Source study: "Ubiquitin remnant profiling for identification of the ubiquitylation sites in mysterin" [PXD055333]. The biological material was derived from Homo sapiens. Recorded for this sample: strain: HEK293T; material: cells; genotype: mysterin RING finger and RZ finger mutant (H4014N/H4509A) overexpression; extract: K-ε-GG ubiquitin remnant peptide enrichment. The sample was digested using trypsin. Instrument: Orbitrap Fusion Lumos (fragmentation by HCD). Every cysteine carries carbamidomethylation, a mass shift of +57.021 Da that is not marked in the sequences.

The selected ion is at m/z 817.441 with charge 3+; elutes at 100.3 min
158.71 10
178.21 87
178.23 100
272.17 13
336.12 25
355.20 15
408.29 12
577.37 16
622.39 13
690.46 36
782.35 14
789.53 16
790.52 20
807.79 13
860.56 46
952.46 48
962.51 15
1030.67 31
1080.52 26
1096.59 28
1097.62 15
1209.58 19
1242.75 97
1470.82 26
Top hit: YGDFGK(gg)AVQQPDGLAVLGIFLK (prob. 90%)
Modifications: a diglycine remnant of ubiquitin on K6
Elemental formula: C114H176N28O32
Bond coverage: 10 of 21
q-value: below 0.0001
From protein: Carbonic anhydrase 2 (CA2, P00918)
Protein's organism: Homo sapiens
Order not fixed by the main ion series: Y1-D3, F4-K6, A7-V8, P11-D12, G13-L14, G18-K22
Marked peaks:
158.71 10 (n/a)
178.21 87 (n/a)
178.23 100 (n/a)
272.17 13 (n/a)
336.12 25 (b3)
355.20 15 (n/a)
408.29 12 (n/a)
577.37 16 (y5)
622.39 13 (n/a)
690.46 36 (y6)
782.35 14 (b6)
789.53 16 (y7)
790.52 20 (n/a)
807.79 13 (n/a)
860.56 46 (y8)
952.46 48 (b8)
962.51 15 (n/a)
1030.67 31 (y10)
1080.52 26 (b9)
1096.59 28 (n/a)
1097.62 15 (n/a)
1209.58 19 (n/a)
1242.75 97 (y12)
1470.82 26 (n/a)